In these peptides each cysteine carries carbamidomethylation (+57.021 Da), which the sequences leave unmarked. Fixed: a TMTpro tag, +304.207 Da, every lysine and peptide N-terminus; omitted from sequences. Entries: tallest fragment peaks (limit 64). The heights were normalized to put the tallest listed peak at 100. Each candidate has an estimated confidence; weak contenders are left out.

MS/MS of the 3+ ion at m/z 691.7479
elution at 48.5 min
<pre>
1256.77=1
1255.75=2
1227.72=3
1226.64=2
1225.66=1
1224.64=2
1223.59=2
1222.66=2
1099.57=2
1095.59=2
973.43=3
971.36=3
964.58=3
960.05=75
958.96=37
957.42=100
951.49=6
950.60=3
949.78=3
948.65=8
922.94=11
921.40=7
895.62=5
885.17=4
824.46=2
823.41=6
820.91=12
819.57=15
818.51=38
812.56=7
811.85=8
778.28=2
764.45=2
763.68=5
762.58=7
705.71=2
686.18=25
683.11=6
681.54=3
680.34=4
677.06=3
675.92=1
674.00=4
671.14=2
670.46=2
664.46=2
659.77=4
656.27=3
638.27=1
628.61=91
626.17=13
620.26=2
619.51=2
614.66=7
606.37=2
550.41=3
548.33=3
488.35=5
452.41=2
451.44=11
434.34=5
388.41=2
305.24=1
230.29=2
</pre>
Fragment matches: 451.44 is y1, 550.41 is y2, 818.51 is y5, 626.17 is y6^2+, 820.91 is y9^2+, 548.33 is b2, 823.41 is b4, 1255.75 is b5, 628.61 is b5^2+, 677.06 is b6^2+, 762.58 is b8^2+, 686.18 is precursor-H2O^3+, 452.41 is y1 iso1, 819.57 is y5 iso1, 824.46 is b4 iso1, 1256.77 is b5 iso1
Suggested sequence: ENFQKPGNVK - 0.99
Mods: only the fixed ones
Precursor mass error: +0.9 ppm
Backbone bonds with an ion: 7 of 9
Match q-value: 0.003
Protein: MICOS complex subunit MIC26 (APOO, Q9BUR5)
Protein positions: 183-192
Precursor neutral mass: 2072.222 Da
Residues the ladder does not order: F3-Q4, G7-N8

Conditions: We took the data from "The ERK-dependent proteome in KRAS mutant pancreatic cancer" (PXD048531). The sample was taken from Homo sapiens. The study maps ERK-dependent protein and phosphosite changes in KRAS mutant pancreatic cancer cell lines treated with the selective ERK1/2 inhibitor SCH772984 or DMSO for 1 and 24 h. Each cell line forms one TMTpro 16-plex set (quadruplicates per condition and time), fractionated by high-pH reversed phase and analysed for global proteome and Fe-NTA/TiO2-enriched phosphoproteome. Sample details: material: cultured cells; health: pancreatic ductal adenocarcinoma (KRAS mutant); extract: total peptides (global proteome); multiplexed conditions: SCH772984 1 uM vs vehicle (DMSO), 1 h and 24 h; fraction: 16. Enzymatic digestion was performed using trypsin. Acquisition details: instrument Orbitrap Fusion Lumos, fragmentation CID. Low-resolution MS/MS; allow 0.5 m/z on fragment masses.